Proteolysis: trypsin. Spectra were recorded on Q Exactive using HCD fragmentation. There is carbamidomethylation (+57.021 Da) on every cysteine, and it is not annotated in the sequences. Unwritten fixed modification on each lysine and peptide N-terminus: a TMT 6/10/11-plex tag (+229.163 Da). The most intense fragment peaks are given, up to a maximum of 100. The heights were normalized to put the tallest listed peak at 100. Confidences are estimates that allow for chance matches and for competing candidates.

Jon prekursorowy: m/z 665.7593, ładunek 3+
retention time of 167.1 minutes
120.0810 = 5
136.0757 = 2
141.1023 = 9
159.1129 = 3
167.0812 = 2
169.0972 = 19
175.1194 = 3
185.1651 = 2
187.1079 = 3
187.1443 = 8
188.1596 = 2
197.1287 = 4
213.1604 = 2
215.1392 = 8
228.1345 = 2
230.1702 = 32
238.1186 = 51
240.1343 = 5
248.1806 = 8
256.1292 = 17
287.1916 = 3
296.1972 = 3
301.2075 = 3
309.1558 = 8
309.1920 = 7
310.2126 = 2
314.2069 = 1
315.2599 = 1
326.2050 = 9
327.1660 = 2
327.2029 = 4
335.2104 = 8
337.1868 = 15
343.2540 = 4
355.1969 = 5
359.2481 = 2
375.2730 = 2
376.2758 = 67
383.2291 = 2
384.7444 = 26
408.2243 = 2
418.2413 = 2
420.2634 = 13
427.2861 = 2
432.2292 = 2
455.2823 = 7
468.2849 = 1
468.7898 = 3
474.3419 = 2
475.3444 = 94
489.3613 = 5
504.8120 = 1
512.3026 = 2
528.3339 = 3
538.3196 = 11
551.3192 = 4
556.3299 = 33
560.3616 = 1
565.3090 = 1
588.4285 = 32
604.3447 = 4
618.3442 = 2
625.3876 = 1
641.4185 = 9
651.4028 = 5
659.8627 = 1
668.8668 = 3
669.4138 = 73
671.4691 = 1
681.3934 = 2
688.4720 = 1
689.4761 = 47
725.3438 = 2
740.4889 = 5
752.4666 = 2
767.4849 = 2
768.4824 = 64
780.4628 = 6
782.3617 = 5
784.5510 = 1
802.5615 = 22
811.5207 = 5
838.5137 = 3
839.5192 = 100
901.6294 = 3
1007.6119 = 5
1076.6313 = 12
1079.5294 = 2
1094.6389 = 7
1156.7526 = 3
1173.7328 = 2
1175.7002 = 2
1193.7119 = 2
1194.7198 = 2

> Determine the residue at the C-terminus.
K, lysine.

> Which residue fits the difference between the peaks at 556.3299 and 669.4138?
It works out to 113.0839, which fits leucine or isoleucine (L/I) (residue mass 113.0841).

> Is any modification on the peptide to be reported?
Nope.

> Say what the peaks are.
y1 376.2758, y2 475.3444, y3 588.4285, y4 689.4761, y5 802.5615, y6 901.6294, y9 1156.7526, b1 287.1916, b3 455.2823, b4 556.3299, b5 669.4138, b6 768.4824, b7 839.5192, b9 1007.6119, b10 1094.6389, b11 1193.7119, y1-NH3 359.2481, y4-H2O 671.4691, y5-H2O 784.5510, b4-H2O 538.3196, b5-H2O 651.4028, b10-H2O 1076.6313, b11-H2O 1175.7002, a3 427.2861, a4 528.3339, a5 641.4185, a6 740.4889, a7 811.5207, internal PA-CO 141.1023, internal SV-CO 159.1129, internal PA 169.0972, internal LV-CO 185.1651, internal SV 187.1079, internal TL-CO 187.1443, internal TL-H2O 197.1287, internal LV 213.1604, internal TL 215.1392, internal PAS-H2O 238.1186, internal APA 240.1343, internal PAS 256.1292, internal TLV-H2O 296.1972, internal TLV 314.2069, internal APAS 327.1660, internal PASV 355.1969, internal PATL 383.2291, internal PASVI 468.2849, whole tag 230.1702, b11 isotope 1194.7198

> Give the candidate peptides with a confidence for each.
  GPATLVAPASVITIVK (confident)

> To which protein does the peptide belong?
Transcription factor MafF (MAFF, Q9ULX9), residues 126 to 141.

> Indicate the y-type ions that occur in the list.
y1, y2, y3, y4, y5, y6 and y9.

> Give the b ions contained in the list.
b1, b3, b4, b5, b6, b7, b9, b10 and b11.